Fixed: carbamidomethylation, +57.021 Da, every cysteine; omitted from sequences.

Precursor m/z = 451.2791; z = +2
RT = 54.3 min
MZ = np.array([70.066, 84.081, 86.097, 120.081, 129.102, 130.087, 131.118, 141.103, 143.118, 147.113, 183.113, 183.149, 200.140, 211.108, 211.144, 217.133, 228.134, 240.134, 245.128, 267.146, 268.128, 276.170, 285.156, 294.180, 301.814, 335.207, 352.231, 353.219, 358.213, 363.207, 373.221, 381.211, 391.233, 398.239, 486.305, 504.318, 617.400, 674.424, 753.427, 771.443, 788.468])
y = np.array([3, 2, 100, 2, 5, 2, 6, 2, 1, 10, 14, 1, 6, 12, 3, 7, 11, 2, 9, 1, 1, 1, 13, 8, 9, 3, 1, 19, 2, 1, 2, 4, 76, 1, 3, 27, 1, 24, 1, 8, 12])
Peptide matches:
#1 LNGILPFK: 0.99
PTMs: none
Molecular formula: C44H72N10O10
Calculated monoisotopic mass: 900.5433 Da
Bonds covered: 7 of 7
Source protein: Uncharacterized protein (SMACR_00311, A0A8S9A492)
Residues the ladder does not order: none
Identified fragments: imm P 70.066, imm K-NH3 84.081, imm L/I 86.097, imm F 120.081, y1-H2O+ 129.102, y1-NH3+ 130.087, y1+ 147.113, int(LP-CO) 183.149, a2+ 200.140, b2-NH3+ 211.108, int(LP) 211.144, int(PF-CO) 217.133, b2+ 228.134, int(PF) 245.128, b3-H2O+ 267.146, b3-NH3+ 268.128, y2-H2O+ 276.170, b3+ 285.156, y2+ 294.180, int(LPF) 358.213, y3-H2O+ 373.221, b4-NH3+ 381.211, y3+ 391.233, b4+ 398.239, y4-H2O+ 486.305, y4+ 504.318, y5+ 617.400, y6+ 674.424, y7-NH3+ 771.443, y7+ 788.468

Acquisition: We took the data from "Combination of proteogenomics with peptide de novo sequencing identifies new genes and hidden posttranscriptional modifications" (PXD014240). The sample was prepared from Sordaria macrospora. Experimental condition: strain: R19027 (wild type); genotype: wild type; genome: PRJNA391581; material: mycelium; time: 7 days; medium: BMM liquid medium; method: trypsin digestion, pH 8. Peptides were generated by digestion with trypsin.